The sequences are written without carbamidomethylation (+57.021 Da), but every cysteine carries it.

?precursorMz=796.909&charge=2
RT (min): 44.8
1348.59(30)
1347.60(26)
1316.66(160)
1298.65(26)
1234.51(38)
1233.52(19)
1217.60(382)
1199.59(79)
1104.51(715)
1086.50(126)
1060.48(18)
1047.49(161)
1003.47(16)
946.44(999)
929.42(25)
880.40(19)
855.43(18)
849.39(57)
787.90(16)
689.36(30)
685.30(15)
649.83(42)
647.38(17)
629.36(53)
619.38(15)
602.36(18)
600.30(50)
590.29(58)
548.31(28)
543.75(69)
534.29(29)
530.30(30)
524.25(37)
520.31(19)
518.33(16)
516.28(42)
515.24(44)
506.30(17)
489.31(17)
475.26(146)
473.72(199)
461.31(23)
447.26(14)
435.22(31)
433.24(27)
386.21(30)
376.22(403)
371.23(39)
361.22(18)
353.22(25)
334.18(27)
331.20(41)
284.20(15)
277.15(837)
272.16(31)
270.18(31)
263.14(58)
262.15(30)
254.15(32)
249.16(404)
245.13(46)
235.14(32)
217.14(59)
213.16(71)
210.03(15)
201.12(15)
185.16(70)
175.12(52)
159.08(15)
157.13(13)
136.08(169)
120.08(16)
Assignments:
mz,ion
175.12,y(1)
262.15,y(2)
361.22,y(3)
475.26,y(4)
590.29,y(5)
689.36,y(6)
849.39,y(7)
946.44,y(8)
473.72,y(8)²⁺
1047.49,y(9)
524.25,y(9)²⁺
1104.51,y(10)
1217.60,y(11)
1316.66,y(12)
277.15,b(2)
376.22,b(3)
489.31,b(4)
647.38,b(6)
929.42,y(8)-NH3
515.24,y(9)-H2O²⁺
1086.50,y(10)-H2O
543.75,y(10)-H2O²⁺
1199.59,y(11)-H2O
600.30,y(11)-H2O²⁺
1298.65,y(12)-H2O
649.83,y(12)-H2O²⁺
629.36,b(6)-H2O
249.16,a(2)
461.31,a(4)
619.38,a(6)
787.90,prec-H2O²⁺
159.08,GT internal
185.16,VL-CO internal
213.16,VL internal
235.14,YV-CO internal
254.15,LGT-H2O internal
263.14,YV internal
270.18,VLG internal
272.16,LGT internal
371.23,VLGT internal
433.24,YVLG internal
685.30,PCVDNV internal
136.08,Imm-Y
Suggested sequence: LYVLGTPCVDNVSR 0.99
Chemical formula: C69H113N19O22S
Calculated monoisotopic mass: 1591.8028 Da
Bond coverage: 12 of 13
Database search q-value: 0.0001
Protein match: Slr1923 protein (slr1923, P74473)
Protein's organism: Synechocystis sp.
Order taken from the database: L1-Y2

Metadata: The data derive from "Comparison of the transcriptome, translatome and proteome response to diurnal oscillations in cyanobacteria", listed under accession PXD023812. The sample comes from Synechocystis sp. PCC 6803 substr. GT-I. Sample details: strain: PCC 6803 substrain GT-I; material: cells; medium: BG-11; setting: turbidostat photobioreactor, artificial day-night light regime, 7% CO2. The proteins were cleaved with trypsin. Measured on Q Exactive HF (HCD).